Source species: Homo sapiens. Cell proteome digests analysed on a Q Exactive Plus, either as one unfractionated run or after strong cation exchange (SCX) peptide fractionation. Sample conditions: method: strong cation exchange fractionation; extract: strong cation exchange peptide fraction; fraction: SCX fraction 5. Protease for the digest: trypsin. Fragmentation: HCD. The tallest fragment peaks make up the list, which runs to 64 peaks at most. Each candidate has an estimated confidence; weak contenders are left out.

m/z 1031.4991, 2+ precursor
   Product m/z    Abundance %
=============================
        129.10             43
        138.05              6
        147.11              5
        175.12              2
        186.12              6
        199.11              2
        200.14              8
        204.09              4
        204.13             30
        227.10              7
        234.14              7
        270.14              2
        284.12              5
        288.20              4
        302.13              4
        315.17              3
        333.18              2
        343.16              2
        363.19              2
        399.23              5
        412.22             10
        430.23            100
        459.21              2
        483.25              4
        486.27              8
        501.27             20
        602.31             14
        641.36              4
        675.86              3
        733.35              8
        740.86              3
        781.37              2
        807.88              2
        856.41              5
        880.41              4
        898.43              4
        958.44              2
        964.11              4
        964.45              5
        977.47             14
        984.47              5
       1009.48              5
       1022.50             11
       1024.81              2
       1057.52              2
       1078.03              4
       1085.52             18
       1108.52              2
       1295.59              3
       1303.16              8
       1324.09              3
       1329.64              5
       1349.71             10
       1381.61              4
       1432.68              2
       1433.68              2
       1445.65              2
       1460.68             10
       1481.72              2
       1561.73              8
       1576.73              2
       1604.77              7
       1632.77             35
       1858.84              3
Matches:
1. LRESPGSEQTPFMTAPEGK	0.99
Modified residues: none
Elemental formula: C88H140N24O31S
Theoretical neutral mass: 2060.9837 Da
Precursor mass error: -0.0 ppm
Share of listed intensity explained: 78%
Bond coverage: 12 of 18
Protein: Microtubule-actin cross-linking factor 1, isoforms 1/2/3/4/5 (MACF1, Q9UPN3)
Protein's organism: Homo sapiens
Neutral mass: 2060.984 Da
Fragment annotation: y4 (430.23), y1-18 (129.10), b15 (1632.77), y2 (204.13), y5 (501.27), b10 (1085.52), y6 (602.31), y9 (977.47), p-18^2+ (1022.50), y4-18 (412.22), b13 (1460.68), b14 (1561.73), b4 (486.27), y7 (733.35), int PE (227.10), a15 (1604.77), y2-18 (186.12), b9 (984.47), int PEG (284.12), y1 (147.11), b8 (856.41), b12 (1329.64), b3 (399.23), y5-18 (483.25), y3-18 (315.17), int TAP (270.14), int TP (199.11), y3 (333.18), a13 isotope (1433.68), y15 (1576.73), b14^2+ (781.37), b15-18^2+ (807.88), b18^2+ (958.44), a13 (1432.68)